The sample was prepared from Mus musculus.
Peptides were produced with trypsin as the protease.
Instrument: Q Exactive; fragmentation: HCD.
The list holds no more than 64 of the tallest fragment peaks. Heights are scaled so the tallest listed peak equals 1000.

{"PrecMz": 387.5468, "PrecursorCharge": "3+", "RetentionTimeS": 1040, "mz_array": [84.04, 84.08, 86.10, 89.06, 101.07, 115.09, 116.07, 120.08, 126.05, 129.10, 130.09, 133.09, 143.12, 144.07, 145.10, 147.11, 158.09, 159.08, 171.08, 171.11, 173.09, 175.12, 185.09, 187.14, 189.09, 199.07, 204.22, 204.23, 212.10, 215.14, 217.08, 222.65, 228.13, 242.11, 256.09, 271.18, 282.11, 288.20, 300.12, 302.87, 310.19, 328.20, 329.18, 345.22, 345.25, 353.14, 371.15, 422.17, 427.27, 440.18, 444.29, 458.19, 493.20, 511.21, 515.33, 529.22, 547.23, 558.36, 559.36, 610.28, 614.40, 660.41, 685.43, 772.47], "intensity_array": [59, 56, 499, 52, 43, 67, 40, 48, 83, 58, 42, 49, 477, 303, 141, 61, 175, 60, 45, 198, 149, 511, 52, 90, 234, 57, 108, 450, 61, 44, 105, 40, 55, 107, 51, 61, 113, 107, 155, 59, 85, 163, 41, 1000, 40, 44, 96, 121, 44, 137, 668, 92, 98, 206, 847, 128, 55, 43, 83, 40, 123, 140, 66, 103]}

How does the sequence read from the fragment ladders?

From precursor m/z 387.5468 and charge 3+, the neutral mass comes to 1159.619 Da.

Reading the y ions from the C-terminus, with water plus a proton (19.018) as the start:
y1 175.12: +156.10 = R
y2 288.20: +113.08 = L/I
y3 345.22: +57.02 = G
y4 444.29: +99.07 = V
y5 515.33: +71.04 = A
y6 614.40: +99.07 = V
y7 685.43: +71.03 = A
y8 772.47: +87.04 = S
Gap from the last y ion to MH+: 388.16 = a gap that this step does not resolve

b series, N-terminal residue first, counted from a proton (1.007):
b2 217.08: +216.07 = perhaps D + T, or E + S (order unknown)
b? 547.23: +330.15 = a gap that this step does not resolve

The complement of y 772.47 lies 172.08 from b 217.08: perhaps A + T (order unknown)

Sequence with mass gaps: [216.07][172.08]SAVAVGLR. L is written for L/I.

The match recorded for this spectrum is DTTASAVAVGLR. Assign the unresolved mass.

216.07 Da is DT, whose residues add up to 216.075.
172.08 Da is TA, whose residues add up to 172.085.
Total: 1159.620 Da calculated, 1159.619 Da from the precursor.

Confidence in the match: firm, 99%
Fragment matches: 175.12 is y1, 288.20 is y2, 345.22 is y3, 444.29 is y4, 222.65 is y4++, 515.33 is y5, 614.40 is y6, 685.43 is y7, 772.47 is y8, 217.08 is b2, 547.23 is b6, 158.09 is y1-NH3, 271.18 is y2-NH3, 328.20 is y3-NH3, 427.27 is y4-NH3, 199.07 is b2-H2O, 300.12 is b3-H2O, 371.15 is b4-H2O, 458.19 is b5-H2O, 529.22 is b6-H2O, 189.09 is a2, 143.12 is AV-CO internal, 145.10 is TA-CO internal, 159.08 is AS internal, 171.11 is AV internal, 173.09 is TA internal, 228.13 is AVG internal, 329.18 is ASAV internal, 86.10 is imm(L/I)